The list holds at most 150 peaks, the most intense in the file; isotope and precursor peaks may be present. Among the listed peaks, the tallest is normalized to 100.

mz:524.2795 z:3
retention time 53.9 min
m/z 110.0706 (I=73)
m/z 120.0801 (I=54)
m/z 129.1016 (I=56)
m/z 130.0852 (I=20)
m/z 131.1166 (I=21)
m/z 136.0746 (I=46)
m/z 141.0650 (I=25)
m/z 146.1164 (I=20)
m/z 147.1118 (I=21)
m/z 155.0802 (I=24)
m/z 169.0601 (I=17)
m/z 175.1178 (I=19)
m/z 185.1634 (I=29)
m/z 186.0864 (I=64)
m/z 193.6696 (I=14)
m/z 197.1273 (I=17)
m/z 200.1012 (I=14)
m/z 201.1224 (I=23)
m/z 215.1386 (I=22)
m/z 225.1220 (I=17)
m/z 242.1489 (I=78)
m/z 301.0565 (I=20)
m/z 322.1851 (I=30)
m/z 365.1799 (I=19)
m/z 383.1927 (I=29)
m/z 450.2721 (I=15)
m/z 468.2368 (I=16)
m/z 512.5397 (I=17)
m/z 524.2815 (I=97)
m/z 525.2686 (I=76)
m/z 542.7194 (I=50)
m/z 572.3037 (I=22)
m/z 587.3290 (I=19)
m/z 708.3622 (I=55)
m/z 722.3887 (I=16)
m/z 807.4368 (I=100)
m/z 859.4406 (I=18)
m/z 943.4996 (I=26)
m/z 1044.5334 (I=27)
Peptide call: ANEIVTDLQHFGVK
Certainty: firm, 99%
Mods: none; Theoretical neutral mass: 1569.8151 Da; Precursor error: +1.0 ppm; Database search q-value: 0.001; Taxon: Saccharomyces cerevisiae; Precursor neutral mass: 1569.817 Da; Order not fixed by the main ion series: A1-N2, E3-I4, D7-Q9, F11-V13
Identified fragments:
110.0706  Imm-H
186.0864  b2
129.1016  y1-H2O
120.0801  Imm-F
1044.5334  y9
943.4996  y8
572.3037  y10++
147.1118  y1
130.0852  y1-NH3
587.3290  y5
169.0601  b2-NH3
450.2721  y4

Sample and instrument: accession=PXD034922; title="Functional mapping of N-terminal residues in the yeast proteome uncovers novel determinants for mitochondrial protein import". The biological source of the sample is Saccharomyces cerevisiae. Experimental condition: strain: BY4741; material: cells; genotype: NAT3-protein A tagged; treatment: bait Nat3p (NatB); extract: IgG affinity purification of translating ribosomes (sel-TRAP). The proteins underwent trypsin digestion. Instrument: Q Exactive; fragmentation: HCD.